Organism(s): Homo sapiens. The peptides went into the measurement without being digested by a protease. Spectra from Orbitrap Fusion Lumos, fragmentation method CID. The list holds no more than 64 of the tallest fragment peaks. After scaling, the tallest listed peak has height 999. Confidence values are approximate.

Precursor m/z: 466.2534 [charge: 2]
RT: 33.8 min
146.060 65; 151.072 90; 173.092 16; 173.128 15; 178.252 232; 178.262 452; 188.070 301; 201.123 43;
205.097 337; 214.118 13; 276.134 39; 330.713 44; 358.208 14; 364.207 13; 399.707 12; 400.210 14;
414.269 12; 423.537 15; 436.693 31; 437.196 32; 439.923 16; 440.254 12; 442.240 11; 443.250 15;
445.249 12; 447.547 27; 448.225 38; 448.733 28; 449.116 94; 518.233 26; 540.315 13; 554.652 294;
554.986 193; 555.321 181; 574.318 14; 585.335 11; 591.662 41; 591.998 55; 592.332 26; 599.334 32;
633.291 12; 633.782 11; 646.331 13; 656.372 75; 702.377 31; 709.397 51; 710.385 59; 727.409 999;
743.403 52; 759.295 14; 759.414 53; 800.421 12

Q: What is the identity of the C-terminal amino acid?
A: W = tryptophan.

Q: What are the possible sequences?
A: ATLKGNAAW (99%)

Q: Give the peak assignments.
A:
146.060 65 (unknown); 151.072 90 (unknown); 173.092 16 (b2+); 173.128 15 (unknown); 178.252 232 (unknown); 178.262 452 (unknown); 188.070 301 (unknown); 201.123 43 (unknown);
205.097 337 (y1+); 214.118 13 (unknown); 276.134 39 (y2+); 330.713 44 (unknown); 358.208 14 (unknown); 364.207 13 (b8++); 399.707 12 (unknown); 400.210 14 (unknown);
414.269 12 (b4+); 423.537 15 (unknown); 436.693 31 (unknown); 437.196 32 (unknown); 439.923 16 (unknown); 440.254 12 (unknown); 442.240 11 (unknown); 443.250 15 (unknown);
445.249 12 (unknown); 447.547 27 (unknown); 448.225 38 (unknown); 448.733 28 (unknown); 449.116 94 (unknown); 518.233 26 (y5+); 540.315 13 (unknown); 554.652 294 (unknown);
554.986 193 (unknown); 555.321 181 (unknown); 574.318 14 (unknown); 585.335 11 (b6+); 591.662 41 (unknown); 591.998 55 (unknown); 592.332 26 (unknown); 599.334 32 (unknown);
633.291 12 (unknown); 633.782 11 (unknown); 646.331 13 (y6+); 656.372 75 (b7+); 702.377 31 (unknown); 709.397 51 (b8-H2O+); 710.385 59 (b8-NH3+); 727.409 999 (b8+);
743.403 52 (unknown); 759.295 14 (unknown); 759.414 53 (y7+); 800.421 12 (unknown)